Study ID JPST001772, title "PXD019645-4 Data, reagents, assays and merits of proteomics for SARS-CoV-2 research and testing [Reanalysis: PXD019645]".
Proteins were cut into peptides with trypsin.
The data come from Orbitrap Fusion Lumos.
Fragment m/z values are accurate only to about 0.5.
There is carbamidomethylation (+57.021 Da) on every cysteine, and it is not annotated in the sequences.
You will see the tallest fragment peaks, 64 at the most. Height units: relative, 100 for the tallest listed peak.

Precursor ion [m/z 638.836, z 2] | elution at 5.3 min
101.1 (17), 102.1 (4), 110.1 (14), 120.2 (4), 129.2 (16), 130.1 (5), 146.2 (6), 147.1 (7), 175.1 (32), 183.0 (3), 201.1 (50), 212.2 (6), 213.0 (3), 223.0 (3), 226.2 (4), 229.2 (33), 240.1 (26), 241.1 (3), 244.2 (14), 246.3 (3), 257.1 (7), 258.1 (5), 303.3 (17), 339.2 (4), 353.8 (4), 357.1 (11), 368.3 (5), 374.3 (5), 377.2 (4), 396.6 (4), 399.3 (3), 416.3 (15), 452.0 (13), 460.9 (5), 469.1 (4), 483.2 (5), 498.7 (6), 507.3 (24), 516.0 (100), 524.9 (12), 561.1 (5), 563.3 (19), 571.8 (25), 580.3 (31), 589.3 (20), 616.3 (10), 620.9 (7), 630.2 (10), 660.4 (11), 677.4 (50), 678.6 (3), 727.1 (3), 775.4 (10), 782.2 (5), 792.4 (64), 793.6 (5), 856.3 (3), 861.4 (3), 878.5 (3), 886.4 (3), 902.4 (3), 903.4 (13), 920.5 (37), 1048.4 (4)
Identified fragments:
175.1 → y1
303.3 → y2
416.3 → y3
563.3 → y4
677.4 → y5
792.4 → y6
920.5 → y7
460.9 → y7²⁺
524.9 → y8²⁺
589.3 → y9²⁺
229.2 → b2
357.1 → b3
861.4 → b7
399.3 → y3-NH3
660.4 → y5-NH3
775.4 → y6-NH3
902.4 → y7-H2O
903.4 → y7-NH3
580.3 → y9-H2O²⁺
201.1 → a2
630.2 → parent-H2O²⁺
120.2 → Imm-F
678.6 → y5 M+1
Top hit: VEQQDNFLKR
Est. probability: 0.99
Modifications: none
Molecular formula: C55H89N17O18
Calculated mass: 1275.6571 Da
Explained intensity: 54%
Bond coverage: 9 of 9
Order taken from the database: none